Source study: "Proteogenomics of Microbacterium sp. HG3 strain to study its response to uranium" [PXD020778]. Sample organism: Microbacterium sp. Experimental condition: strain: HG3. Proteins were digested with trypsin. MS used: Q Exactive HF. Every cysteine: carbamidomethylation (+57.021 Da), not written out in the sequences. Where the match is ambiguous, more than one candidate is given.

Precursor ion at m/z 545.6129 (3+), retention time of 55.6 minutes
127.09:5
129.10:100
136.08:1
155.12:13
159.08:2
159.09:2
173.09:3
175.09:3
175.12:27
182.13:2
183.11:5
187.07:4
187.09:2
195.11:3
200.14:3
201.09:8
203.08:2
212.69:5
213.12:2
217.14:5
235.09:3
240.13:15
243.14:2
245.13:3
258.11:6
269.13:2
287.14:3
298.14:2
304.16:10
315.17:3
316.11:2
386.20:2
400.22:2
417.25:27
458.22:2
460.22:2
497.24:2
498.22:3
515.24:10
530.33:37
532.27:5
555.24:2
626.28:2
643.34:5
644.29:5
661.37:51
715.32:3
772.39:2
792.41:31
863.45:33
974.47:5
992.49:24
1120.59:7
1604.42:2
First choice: KADAEKEAMMLLER (prob. 99%)
Formula: C68H119N19O23S2
Calculated monoisotopic mass: 1633.8168 Da
Matched intensity: 66%
Cleavages seen: 12 of 13
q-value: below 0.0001
Protein: Amino acid ABC transporter ATP-binding protein (NMQ05_06630, A0ACD4BBJ2)
Residues: 116-129
Order not fixed by the main ion series: K1-A2
Annotated peaks: 661.37 y5; 530.33 y4; 863.45 y7; 792.41 y6; 417.25 y3; 175.12 y1; 992.49 y8; 515.24 b5; 304.16 y2; 201.09 internal AE; 1120.59 y9; 258.11 internal ADA; 183.11 b2-NH3; 643.34 b6; 974.47 b9; 217.14 internal ML-CO; 187.07 internal AD; 175.09 internal AM-CO; 315.17 b3; 173.09 internal AE-CO; 245.13 internal ML; 498.22 b5-NH3; 287.14 y2-NH3; 200.14 b2; 458.22 internal AEKE; 772.39 b7; 460.22 internal KEAM; 316.11 internal DAE; 497.24 b5-H2O; 159.08 internal AD-CO; 386.20 b4; 298.14 b3-NH3; 182.13 b2-H2O; 203.08 internal AM; 400.22 y3-NH3; 243.14 internal LE